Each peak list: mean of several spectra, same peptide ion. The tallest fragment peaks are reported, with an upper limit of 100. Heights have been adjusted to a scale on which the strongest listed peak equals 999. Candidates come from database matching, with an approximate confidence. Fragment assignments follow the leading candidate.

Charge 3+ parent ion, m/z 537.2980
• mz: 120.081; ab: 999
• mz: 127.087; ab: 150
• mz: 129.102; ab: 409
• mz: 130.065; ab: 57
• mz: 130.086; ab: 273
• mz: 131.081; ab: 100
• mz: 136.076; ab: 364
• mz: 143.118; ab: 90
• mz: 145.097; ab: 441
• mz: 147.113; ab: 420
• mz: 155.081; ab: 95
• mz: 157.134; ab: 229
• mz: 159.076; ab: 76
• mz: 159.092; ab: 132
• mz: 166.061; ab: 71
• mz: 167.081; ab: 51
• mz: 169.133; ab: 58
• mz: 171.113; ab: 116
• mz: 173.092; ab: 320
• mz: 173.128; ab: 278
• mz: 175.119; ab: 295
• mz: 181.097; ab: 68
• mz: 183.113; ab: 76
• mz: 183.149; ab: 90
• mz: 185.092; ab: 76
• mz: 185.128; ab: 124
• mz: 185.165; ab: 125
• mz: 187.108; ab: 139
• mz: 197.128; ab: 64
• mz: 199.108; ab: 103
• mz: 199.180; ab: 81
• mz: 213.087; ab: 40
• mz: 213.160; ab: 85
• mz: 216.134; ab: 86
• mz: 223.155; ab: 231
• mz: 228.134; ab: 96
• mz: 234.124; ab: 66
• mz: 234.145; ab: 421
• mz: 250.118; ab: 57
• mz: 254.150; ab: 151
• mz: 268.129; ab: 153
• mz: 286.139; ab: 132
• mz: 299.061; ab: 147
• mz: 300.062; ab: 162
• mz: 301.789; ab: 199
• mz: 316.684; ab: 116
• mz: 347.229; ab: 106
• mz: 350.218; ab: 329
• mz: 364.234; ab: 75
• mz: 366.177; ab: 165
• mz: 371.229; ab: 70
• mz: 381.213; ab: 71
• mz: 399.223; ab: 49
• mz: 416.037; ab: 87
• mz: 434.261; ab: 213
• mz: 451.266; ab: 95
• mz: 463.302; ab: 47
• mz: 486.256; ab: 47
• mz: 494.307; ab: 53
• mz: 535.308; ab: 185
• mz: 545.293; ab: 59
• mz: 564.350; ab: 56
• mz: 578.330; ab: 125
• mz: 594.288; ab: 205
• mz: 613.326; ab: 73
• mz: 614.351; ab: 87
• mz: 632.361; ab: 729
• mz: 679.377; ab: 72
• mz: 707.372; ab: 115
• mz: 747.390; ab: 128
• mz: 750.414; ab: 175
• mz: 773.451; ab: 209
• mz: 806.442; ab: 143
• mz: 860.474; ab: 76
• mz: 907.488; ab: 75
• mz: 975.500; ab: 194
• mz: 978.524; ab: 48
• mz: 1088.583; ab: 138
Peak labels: y1 +K 147.11, y2 +S 234.15, y3 +I 347.23, y4 +S 434.26, y5 +T 535.31, y6 +P 632.36, y6 2+ 316.68, y7 +D 747.39, y8 +I 860.47, y9 +D 975.50, y10 +I 1088.58, y11 2+ +H 613.33, b2 +AT 173.09, b7 750.41, b9 +ID 978.52, y1-H2O 129.10, y1-NH3 130.09, y2-H2O 216.13, y6-H2O 614.35, b2-H2O 155.08, b3-H2O 254.15, a2 145.10, int(PTS-H2O) 268.13, int(PTS) 286.14, int(VLH) 350.22, int(LHI) 364.23, int(HID) 366.18, int(PTSI) 399.22, int(TVLH) 451.27, int(VLHI) 463.30, int(PTSIS) 486.26
Peptide call: ATVLHIDIDPTSISK, 0.99
Matched intensity: 48% | Backbone bonds with an ion: 12 of 14 | Organism: Escherichia coli

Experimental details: Material from Escherichia coli was analysed. Fragmentation used: HCD.